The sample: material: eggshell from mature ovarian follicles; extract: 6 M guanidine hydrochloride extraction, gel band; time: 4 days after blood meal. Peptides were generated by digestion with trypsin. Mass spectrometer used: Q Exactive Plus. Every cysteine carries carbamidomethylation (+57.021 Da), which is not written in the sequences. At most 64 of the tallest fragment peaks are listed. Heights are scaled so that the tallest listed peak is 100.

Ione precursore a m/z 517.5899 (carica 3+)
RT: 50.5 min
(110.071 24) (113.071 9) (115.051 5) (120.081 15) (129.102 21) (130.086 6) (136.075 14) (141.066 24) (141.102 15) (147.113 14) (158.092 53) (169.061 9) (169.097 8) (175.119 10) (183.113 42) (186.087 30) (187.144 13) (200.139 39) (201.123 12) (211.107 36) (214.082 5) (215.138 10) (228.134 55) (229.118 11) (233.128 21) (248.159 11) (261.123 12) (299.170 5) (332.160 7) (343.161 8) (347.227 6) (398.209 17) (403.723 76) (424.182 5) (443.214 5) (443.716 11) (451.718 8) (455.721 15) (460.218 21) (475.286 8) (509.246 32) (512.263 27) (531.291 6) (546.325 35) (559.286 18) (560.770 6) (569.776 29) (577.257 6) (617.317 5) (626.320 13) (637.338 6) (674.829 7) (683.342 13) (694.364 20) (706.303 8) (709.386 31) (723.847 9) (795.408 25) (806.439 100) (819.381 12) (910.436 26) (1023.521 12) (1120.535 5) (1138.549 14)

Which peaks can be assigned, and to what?
175.119 is y1, 509.246 is y4, 637.338 is y5, 694.364 is y6, 795.408 is y7, 398.209 is y7^2, 910.436 is y8, 455.721 is y8^2, 1023.521 is y9, 512.263 is y9^2, 1138.549 is y10, 569.776 is y10^2, 626.320 is y11^2, 683.342 is y12^2, 186.087 is b2, 1120.535 is y10-18, 560.770 is y10-18^2, 617.317 is y11-18^2, 674.829 is y12-17^2, 169.061 is b2-17, 158.092 is a2, 299.170 is int(ANL), 343.161 is int(NLD), 136.075 is imm Y

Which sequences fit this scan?
NANLDLDTGKGNYR
Conf.: 0.99